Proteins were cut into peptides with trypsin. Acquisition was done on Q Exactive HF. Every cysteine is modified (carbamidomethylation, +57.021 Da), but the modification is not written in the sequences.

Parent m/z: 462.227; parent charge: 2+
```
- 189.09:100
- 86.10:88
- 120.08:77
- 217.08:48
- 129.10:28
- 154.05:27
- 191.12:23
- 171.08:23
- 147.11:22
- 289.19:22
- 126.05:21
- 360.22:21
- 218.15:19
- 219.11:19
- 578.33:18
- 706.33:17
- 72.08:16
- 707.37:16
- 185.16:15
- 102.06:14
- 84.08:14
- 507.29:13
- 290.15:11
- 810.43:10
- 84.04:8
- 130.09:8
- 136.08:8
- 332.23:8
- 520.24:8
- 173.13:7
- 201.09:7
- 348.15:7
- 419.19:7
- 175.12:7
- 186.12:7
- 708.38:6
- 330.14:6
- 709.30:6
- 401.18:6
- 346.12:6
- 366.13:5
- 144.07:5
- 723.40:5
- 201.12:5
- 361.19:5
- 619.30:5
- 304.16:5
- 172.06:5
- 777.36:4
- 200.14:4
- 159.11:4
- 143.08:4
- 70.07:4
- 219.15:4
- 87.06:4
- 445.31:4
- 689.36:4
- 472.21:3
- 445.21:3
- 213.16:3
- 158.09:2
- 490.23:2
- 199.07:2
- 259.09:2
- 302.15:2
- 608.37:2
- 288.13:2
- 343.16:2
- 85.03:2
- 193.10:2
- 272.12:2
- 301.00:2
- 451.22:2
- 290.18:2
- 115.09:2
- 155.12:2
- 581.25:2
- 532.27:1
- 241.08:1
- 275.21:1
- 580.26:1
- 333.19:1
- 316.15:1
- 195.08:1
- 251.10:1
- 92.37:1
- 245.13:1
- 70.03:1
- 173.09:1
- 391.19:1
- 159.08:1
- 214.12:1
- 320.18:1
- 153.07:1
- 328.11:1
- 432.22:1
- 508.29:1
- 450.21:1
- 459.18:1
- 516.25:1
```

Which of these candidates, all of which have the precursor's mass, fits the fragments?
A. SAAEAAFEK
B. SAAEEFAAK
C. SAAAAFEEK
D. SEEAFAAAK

Candidate D. Looking at matched b and y ions, we get 2 for A, 4 for B, 2 for C and 9 for D.

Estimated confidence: near certain, 99%
Fragment ions: imm E-H2O = 84.04, imm K-NH3 = 84.08, imm E = 102.06, AA-CO internal = 115.09, imm F = 120.08, y1-H2O = 129.10, y1-NH3 = 130.09, AA internal = 143.08, y1 = 147.11, EA-CO internal = 173.09, a2 = 189.09, AF-CO internal = 191.12, b2-H2O = 199.07, y2-H2O = 200.14, EA internal = 201.09, y2-NH3 = 201.12, AAA internal = 214.12, b2 = 217.08, y2 = 218.15, AF internal = 219.11, EE-H2O internal = 241.08, EE internal = 259.09, y3 = 289.19, AFA internal = 290.15, b3-H2O = 328.11, EAF-H2O internal = 330.14, b3 = 346.12, EAF internal = 348.15, y4 = 360.22, AFAA internal = 361.19, EAFA internal = 419.19, y5 = 507.29, y6 = 578.33, y7-H2O = 689.36, y7 = 707.37